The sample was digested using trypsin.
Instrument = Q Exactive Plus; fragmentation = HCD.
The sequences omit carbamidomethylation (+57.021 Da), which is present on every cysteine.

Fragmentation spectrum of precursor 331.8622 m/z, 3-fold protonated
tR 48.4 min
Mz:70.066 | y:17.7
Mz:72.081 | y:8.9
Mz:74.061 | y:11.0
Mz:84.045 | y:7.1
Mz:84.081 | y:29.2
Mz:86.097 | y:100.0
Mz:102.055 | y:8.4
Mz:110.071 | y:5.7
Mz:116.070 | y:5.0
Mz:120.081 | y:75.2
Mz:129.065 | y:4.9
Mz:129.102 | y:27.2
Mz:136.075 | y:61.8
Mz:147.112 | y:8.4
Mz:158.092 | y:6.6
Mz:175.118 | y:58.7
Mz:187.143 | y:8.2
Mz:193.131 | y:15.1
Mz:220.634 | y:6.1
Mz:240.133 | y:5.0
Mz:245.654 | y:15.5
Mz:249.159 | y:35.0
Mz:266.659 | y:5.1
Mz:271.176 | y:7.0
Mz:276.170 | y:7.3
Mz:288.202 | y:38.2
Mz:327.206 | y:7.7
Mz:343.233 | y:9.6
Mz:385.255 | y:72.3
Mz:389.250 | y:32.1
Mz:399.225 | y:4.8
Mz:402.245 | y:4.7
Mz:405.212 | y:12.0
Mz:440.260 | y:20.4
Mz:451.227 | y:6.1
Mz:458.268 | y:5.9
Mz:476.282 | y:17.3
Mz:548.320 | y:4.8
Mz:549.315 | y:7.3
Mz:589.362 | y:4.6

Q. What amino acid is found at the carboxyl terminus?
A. R (arginine).

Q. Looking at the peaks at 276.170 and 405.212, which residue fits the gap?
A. Taking the difference yields 129.042, in agreement with glutamate (E), residue mass 129.043.

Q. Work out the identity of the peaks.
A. 86.097 -> imm. L/I, 120.081 -> imm. F, 175.118 -> y1, 288.202 -> y2, 389.250 -> y3, 84.081 -> imm. K-NH3, 476.282 -> y4, 405.212 -> b3, 74.061 -> imm. T, 102.055 -> imm. E, 276.170 -> b2, 84.045 -> imm. E-H2O, 271.176 -> y2-NH3, 158.092 -> y1-NH3, 458.268 -> y4-H2O, 589.362 -> y5

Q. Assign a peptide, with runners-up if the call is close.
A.
1. FKELSTLR | 90%

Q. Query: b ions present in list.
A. b2 and b3.

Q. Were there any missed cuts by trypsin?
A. The chain stayed uncut after K2, which makes 1.

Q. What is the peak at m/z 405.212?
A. At m/z 405.212: b3, corresponding to the first 3 residues (FKE), charge 1+.